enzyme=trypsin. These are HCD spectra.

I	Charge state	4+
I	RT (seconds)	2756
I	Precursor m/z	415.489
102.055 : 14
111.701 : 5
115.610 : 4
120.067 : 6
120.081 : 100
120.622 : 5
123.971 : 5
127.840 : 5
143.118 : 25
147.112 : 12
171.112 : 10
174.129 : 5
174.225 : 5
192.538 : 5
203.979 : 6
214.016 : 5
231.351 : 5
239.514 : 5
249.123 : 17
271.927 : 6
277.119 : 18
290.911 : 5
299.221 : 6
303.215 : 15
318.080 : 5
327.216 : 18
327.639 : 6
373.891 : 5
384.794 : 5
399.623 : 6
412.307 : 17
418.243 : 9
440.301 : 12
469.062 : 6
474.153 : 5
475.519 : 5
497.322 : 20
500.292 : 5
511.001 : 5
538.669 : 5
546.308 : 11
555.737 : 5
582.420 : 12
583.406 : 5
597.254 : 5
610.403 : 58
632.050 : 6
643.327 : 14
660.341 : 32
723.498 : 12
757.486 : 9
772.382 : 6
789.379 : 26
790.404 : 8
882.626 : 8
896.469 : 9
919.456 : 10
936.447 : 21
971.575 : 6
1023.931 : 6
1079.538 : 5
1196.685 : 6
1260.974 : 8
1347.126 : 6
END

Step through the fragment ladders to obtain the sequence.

From precursor m/z 415.489 and charge 4+, the neutral mass comes to 1657.927 Da.

Start at 19.018 (water plus a proton) and follow the y series from the C-terminus:
y1 147.112: +128.094 = K
y2 303.215: +156.103 = R
y3 418.243: +115.028 = D
y4 546.308: +128.065 = Q
y5 660.341: +114.033 = N
y6 789.379: +129.038 = E
y7 936.447: +147.068 = F
Intact peptide (MH+) less the final y ion: 722.49 = an open gap

Reading the b ions from the N-terminus, with a proton (1.007) as the start:
b2 171.112: +170.105 = a gap that may be A + V, or G + L/I (this step gives no order)
b3 327.216: +156.104 = R
b4 440.301: +113.085 = L/I
b6 610.403: +170.102 = a gap that may be A + V, or G + L/I (this step gives no order)
b7 723.498: +113.095 = L/I

Result: <170.105>RL<170.102>LFENQDRK, incomplete where a mass is shown. Any L could be I.

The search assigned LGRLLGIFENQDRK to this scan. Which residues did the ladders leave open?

170.105 Da is LG, whose residues add up to 170.106.
170.102 Da is LG, whose residues add up to 170.106.
Its calculated mass is 1657.926 Da, and the precursor gives 1657.927.

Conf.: 0.99
Labelled peaks: 120.08: imm F, 610.40: b6, 660.34: y5, 789.38: y6, 143.12: a2, 936.45: y7, 327.22: b3, 277.12: int. FE, 412.31: a4, 249.12: int. FE-CO, 303.22: y2, 643.33: y5-NH3, 102.06: imm E, 147.11: y1, 440.30: b4, 723.50: b7, 546.31: y4, 171.11: b2, 418.24: y3, 299.22: a3